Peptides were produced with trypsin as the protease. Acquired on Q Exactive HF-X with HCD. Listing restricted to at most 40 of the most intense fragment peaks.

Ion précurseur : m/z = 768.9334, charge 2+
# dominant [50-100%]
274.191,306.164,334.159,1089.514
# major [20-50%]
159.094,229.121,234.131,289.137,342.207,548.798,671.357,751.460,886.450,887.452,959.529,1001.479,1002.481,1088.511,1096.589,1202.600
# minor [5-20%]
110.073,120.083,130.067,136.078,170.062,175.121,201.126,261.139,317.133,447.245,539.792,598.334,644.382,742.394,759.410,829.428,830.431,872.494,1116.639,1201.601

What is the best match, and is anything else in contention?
{"DLLVHSIN(+0.98)GEIVAR": "98%"}

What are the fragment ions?
y(1)	175.121
y(6)	644.382
y(7)	759.410
y(8)	872.494
y(9)	959.529
y(10)	1096.589
y(10)²⁺	548.798
y(11)²⁺	598.334
b(2)	229.121
b(3)	342.207
b(8)²⁺	447.245
y(10)-H2O²⁺	539.792
a(2)	201.126
imm(H)	110.073

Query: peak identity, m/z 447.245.
m/z 447.245 is assigned as b(8)²⁺, that is, the first 8 residues (DLLVHSIN), charge 2+.

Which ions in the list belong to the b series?
b2, b3 and b8.

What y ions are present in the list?
y1, y6, y7, y8, y9, y10 and y11.

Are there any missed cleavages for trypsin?
Missed cleavages: none.